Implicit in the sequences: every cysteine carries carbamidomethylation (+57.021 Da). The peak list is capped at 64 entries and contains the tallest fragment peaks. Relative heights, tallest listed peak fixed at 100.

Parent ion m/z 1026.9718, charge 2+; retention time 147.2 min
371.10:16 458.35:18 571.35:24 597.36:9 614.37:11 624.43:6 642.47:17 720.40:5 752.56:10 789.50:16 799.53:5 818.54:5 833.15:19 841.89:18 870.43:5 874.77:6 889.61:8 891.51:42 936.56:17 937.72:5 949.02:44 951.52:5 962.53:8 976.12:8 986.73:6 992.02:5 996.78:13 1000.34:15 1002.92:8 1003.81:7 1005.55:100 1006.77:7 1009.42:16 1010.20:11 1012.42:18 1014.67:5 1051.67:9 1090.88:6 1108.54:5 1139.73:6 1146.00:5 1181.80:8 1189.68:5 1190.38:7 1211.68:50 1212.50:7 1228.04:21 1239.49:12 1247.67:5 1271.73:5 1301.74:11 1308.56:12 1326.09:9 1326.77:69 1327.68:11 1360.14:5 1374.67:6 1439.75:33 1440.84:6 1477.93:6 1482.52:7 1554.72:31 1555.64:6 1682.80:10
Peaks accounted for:
- y4, 458.35
- y5 +L, 571.35
- y6 +A, 642.47
- y7 +F, 789.50
- y8 +F, 936.56
- y9 +D, 1051.67
- y10 +C, 1211.68
- y11 +D, 1326.77
- y12 +L, 1439.75
- y12^2, 720.40
- y13 +D, 1554.72
- y14^2 +Q, 841.89
- y15^2 +V, 891.51
- y16^2 +D, 949.02
- b5, 614.37
- y6-18, 624.43
- y11-18, 1308.56
- y14-18^2, 833.15
- b5-17, 597.36
- b10-17, 1247.67
- y3 or b3, 371.10
- y14 or b14, 1682.80
- y8 M+1, 937.72
- y10 M+1, 1212.50
- y11 M+1, 1327.68
- y12 M+1, 1440.84
- y13 M+1, 1555.64
Interpretation: [Carbamyl]-IDVQDLDCDFFALSSHK (fair)
Measured neutral mass: 2051.929 Da

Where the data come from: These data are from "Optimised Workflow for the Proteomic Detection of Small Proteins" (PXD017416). The material is from Bacillus subtilis subsp. subtilis str. 168. Sample details: strain: 168 trp+; material: cells; extract: Lys-C digest; method: LTQ Orbitrap Elite, CID. Fragmentation type: CID. Fragments were measured at unit resolution, so match them within 0.5 m/z.